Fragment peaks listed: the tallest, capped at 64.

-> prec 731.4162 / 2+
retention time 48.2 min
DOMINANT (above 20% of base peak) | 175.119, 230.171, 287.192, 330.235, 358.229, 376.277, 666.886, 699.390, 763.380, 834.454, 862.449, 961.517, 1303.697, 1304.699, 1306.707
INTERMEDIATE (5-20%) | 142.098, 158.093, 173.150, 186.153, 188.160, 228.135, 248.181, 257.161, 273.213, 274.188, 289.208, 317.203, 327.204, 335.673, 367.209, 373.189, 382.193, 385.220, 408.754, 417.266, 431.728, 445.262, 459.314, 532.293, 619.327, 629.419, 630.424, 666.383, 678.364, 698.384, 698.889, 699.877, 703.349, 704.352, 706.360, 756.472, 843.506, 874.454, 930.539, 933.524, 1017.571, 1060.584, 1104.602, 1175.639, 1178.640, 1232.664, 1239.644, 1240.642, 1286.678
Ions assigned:
- 175.119: y1 +R
- 274.188: y2 +V
- 756.472: y7
- 843.506: y8 +S
- 930.539: y9 +S
- 1017.571: y10 +S
- 1104.602: y11 +S
- 1175.639: y12 +A
- 287.192: b1 +(tmt)-G
- 358.229: b2 +A
- 445.262: b3 +S
- 532.293: b4 +S
- 619.327: b5 +S
- 706.360: b6 +S
- 763.380: b7 +G
- 862.449: b8 +V
- 961.517: b9 +V
- 1060.584: b10 +V
- 158.093: y1-NH3
- 257.161: y2-NH3
- 385.220: y3-NH3
- 330.235: a2
- 417.266: a3
- 678.364: a6
- 834.454: a8
- 933.524: a9
- 228.135: int(VQ)
- 327.204: int(VVQ)
- 230.171: whole tag
Proposed sequence: (tmt)-GASSSSGVVVQVR, 0.99
Mods: a TMT 6/10/11-plex tag on the N-terminus
Elemental formula: C58[13C]4H109N18[15N]O21
Precursor error: +1.9 ppm
Bonds covered: 12 of 12
Organism: Mus musculus

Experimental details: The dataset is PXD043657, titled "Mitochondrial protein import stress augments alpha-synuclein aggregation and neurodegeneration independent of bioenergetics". Sample from Mus musculus. The protein sample was treated with trypsin for digestion. The spectra were recorded on Orbitrap Fusion Lumos.